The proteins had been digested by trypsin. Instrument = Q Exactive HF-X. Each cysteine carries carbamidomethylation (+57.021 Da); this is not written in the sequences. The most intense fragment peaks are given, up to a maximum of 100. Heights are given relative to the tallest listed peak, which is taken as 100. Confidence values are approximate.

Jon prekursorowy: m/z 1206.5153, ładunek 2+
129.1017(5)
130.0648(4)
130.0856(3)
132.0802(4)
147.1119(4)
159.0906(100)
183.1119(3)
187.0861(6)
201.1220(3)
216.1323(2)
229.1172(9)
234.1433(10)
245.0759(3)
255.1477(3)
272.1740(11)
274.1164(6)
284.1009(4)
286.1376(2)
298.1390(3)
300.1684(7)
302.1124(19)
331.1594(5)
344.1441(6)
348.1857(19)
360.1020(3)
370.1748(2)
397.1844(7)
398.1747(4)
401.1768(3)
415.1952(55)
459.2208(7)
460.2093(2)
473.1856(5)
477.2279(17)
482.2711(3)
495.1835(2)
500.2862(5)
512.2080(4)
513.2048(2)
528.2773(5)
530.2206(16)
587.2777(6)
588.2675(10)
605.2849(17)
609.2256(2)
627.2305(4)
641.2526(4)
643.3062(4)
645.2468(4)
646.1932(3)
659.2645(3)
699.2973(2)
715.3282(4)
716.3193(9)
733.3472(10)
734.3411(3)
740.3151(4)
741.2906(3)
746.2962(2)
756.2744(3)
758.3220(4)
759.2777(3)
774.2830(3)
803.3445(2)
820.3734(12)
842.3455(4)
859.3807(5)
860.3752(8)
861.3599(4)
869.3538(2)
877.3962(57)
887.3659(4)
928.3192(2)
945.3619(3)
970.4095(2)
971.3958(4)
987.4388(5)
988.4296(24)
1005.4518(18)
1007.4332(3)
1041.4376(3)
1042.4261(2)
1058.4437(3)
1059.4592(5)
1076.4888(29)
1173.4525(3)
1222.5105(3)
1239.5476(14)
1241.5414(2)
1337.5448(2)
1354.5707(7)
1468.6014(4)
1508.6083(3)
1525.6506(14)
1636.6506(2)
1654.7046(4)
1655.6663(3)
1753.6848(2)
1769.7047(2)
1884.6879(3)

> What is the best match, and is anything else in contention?
1. IDWLDDEGNDYAQGSQQENSK (prob. 0.99)

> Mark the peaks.
immonium W 159.0906, y8 877.3962, b3 415.1952, y10 1076.4888, y9-NH3 988.4296, internal DW 302.1124, y3 348.1857, y9 1005.4518, y4 477.2279, y5 605.2849, internal DWLD 530.2206, y14 1525.6506, y11 1239.5476, y7 820.3734, internal WL-CO 272.1740, y2 234.1433, y5-NH3 588.2675, y6 733.3472, y6-NH3 716.3193, b2 229.1172, y8-NH3 860.3752, y4-H2O 459.2208, b3-H2O 397.1844, y12 1354.5707, internal WL 300.1684, internal DW-CO 274.1164, y5-H2O 587.2777, internal LDD 344.1441, internal LDDE 473.1856, y10-NH3 1059.4592, y8-H2O 859.3807, y9-H2O 987.4388, b4 528.2773, y1-H2O 129.1017, a4 500.2862, y3-NH3 331.1594, y15 1654.7046, y1 147.1119, b6-H2O 740.3151, b5 643.3062, y6-H2O 715.3282, y13 1468.6014, b6 758.3220, b7 887.3659, internal DDE 360.1020, y14-NH3 1508.6083, b10 1173.4525, y1-NH3 130.0856, b9 1058.4437, y11-NH3 1222.5105, a2 201.1220, internal QGSQ 401.1768, internal DE 245.0759, y12-NH3 1337.5448, b7-H2O 869.3538, y2-H2O 216.1323, y16 1769.7047, y7-NH3 803.3445, y15-H2O 1636.6506

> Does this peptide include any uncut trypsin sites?
Missed cleavages: none.